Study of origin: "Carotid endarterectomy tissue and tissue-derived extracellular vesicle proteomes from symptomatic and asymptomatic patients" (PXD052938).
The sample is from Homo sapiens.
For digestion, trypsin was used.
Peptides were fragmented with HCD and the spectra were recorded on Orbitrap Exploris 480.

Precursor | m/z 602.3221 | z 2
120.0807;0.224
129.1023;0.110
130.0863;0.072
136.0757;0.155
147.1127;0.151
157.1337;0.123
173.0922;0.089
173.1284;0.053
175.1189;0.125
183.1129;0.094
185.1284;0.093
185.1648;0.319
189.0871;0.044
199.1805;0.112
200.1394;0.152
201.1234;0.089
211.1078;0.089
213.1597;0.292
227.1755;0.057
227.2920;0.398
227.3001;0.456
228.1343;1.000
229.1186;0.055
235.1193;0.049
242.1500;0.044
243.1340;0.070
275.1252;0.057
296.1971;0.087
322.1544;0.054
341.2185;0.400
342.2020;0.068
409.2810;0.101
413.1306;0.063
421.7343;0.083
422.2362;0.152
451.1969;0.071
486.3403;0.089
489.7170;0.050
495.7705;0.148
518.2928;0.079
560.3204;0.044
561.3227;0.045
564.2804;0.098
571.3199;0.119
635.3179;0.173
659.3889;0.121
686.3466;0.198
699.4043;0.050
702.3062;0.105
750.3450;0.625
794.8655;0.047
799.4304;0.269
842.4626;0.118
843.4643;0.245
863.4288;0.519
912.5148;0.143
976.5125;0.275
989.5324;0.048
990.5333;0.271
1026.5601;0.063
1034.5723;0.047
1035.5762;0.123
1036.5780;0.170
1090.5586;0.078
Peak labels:
- 175.1189: y(1)
- 200.1394: a(2)
- 211.1078: b(2)-NH3
- 228.1343: b(2)
- 322.1544: y(2)
- 341.2185: b(3)
- 342.2020: internal-IID
- 451.1969: y(3)
- 564.2804: y(4)
- 571.3199: y(5)-CH4SO
- 635.3179: y(5)
- 686.3466: y(6)-CH4SO
- 750.3450: y(6)
- 799.4304: y(7)-CH4SO
- 863.4288: y(7)
- 912.5148: y(8)-CH4SO
- 976.5125: y(8)
- 1026.5601: y(9)-CH4SO
- 1090.5586: y(9)
Candidate sequences:
1) INIIDALEM[Oxidation]R - firm, 99%
PTMs: oxidation on M9
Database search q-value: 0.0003
From protein: Apolipoprotein B-100 (APOB, P04114)
Position in protein: 2034-2043
Residues whose order the peaks leave open: none